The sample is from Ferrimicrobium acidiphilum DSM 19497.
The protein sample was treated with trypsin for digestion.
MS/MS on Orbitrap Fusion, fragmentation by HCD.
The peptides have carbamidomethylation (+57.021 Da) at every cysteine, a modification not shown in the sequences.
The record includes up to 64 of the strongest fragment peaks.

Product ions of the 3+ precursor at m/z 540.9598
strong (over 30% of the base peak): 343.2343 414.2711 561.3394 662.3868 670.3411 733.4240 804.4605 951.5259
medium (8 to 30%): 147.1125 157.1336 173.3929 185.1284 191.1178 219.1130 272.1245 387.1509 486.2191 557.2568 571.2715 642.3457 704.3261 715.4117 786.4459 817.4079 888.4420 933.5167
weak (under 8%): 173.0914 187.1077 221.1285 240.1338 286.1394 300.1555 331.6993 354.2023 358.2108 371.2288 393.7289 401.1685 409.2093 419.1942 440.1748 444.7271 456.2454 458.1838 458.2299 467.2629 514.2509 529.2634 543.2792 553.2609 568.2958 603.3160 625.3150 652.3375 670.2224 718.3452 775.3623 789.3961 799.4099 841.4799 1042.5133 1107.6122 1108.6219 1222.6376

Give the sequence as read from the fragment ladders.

The precursor's neutral mass is 1619.858 Da, given m/z 540.9598 and charge 3+.

The y ladder begins at 19.018 (water plus a proton) and is read from the C-terminus:
y1 147.1125: +128.0947 = K
y3 343.2343: +196.1218 = possibly P + V
y4 414.2711: +71.0368 = A
y5 561.3394: +147.0683 = F
y6 662.3868: +101.0474 = T
y7 733.4240: +71.0372 = A
y8 804.4605: +71.0365 = A
y9 951.5259: +147.0654 = F
y(n) 1107.6122: +156.0863 = possibly R, or G + V
y(n) 1222.6376: +115.0254 = possibly D
Last y ion to MH+: 398.23 = an unresolved gap

The b series is read from the N-terminus and starts from a proton (1.007):
b2 185.1284: +184.1211 = possibly A + L/I
b3 300.1555: +115.0271 = D
b5 514.2509: +214.0954 = possibly D + V
b6 571.2715: +57.0206 = G
b7 670.3411: +99.0696 = V
b8 817.4079: +147.0668 = F
b9 888.4420: +71.0341 = A

Joining the ladders at b 300.1555 and y 1222.6376: 99.08 = V

That gives <gap 184.1211>DV<gap 115.0254>GVFAATFA<gap 196.1218>K; these steps do not settle the rest.

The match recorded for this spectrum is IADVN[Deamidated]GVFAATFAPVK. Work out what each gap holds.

IA accounts for the 184.1211 gap (calc. 184.121).
N[Deamidated] accounts for the 115.0254 gap (calc. 115.027).
PV accounts for the 196.1218 gap (calc. 196.121).
Peptide mass: 1619.856 Da (calculated).

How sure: very strong
Marked peaks: {"y1": 147.1125, "a2": 157.1336, "internal AT": 173.0914, "b2": 185.1284, "internal FA-CO": 191.1178, "internal FA": 219.1130, "internal VN[Deamidated]G": 272.1245, "internal ADV": 286.1394, "b3": 300.1555, "y6^2+": 331.6993, "y3": 343.2343, "y7-H2O^2+": 358.2108, "internal DVN[Deamidated]G": 387.1509, "y8-H2O^2+": 393.7289, "internal ADVN[Deamidated]": 401.1685, "y4": 414.2711, "internal N[Deamidated]GVF": 419.1942, "y9-H2O^2+": 467.2629, "b5": 514.2509, "a6": 543.2792, "b6-H2O": 553.2609, "y5": 561.3394, "b6": 571.2715, "y12-NH3^2+": 603.3160, "a7": 642.3457, "y6": 662.3868, "b7": 670.3411, "y7-H2O": 715.4117, "y7": 733.4240, "y8-H2O": 786.4459, "y8": 804.4605, "b8": 817.4079, "b9": 888.4420, "y9-H2O": 933.5167, "y9": 951.5259, "b11-H2O": 1042.5133, "y11": 1107.6122, "y11 isotope": 1108.6219, "y12": 1222.6376}